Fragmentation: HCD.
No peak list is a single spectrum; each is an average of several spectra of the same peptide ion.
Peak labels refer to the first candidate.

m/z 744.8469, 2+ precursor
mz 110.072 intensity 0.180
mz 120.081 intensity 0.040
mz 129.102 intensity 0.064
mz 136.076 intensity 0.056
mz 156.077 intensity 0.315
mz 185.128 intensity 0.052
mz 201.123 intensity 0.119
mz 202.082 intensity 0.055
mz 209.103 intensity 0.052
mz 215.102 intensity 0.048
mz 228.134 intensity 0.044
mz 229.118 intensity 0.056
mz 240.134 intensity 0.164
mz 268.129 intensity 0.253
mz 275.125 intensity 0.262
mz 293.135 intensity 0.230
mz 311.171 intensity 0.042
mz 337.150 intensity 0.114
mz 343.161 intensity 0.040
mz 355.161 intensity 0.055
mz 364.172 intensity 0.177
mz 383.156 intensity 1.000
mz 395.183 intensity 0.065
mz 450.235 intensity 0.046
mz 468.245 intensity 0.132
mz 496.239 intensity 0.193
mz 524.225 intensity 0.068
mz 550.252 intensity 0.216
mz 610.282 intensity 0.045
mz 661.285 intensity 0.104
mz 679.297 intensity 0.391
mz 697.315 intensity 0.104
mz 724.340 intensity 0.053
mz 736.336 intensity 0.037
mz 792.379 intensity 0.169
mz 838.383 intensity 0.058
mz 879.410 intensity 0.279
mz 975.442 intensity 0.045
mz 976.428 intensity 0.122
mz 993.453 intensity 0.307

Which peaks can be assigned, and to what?
383.156 b4, 679.297 y5, 156.077 y1, 993.453 y8, 879.410 y7, 275.125 y2-18, 268.129 b3, 293.135 y2, 550.252 y4, 496.239 b5, 110.072 imm(H), 364.172 y3, 792.379 y6, 240.134 a3, 468.245 a5, 976.428 y8-17, 201.123 int(SI), 697.315 b7, 661.285 y5-18, 524.225 int(EWAH), 395.183 int(WAH), 229.118 int(DL), 355.161 a4, 202.082 int(NS), 209.103 int(AH), 215.102 int(VD), 610.282 b6, 975.442 y8-18, 228.134 int(LN), 343.161 int(DLN), 736.336 precursor-17(2+)

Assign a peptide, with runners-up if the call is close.
Q(pyro)GVDLNSIEWAHH
Est. probability: 99%

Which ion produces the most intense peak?
The identity of the m/z 383.156 peak is b4: the first 4 residues (QGVD), charge 1+.

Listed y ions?
y1, y2, y3, y4, y5, y6, y7 and y8.

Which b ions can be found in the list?
b3, b4, b5, b6 and b7.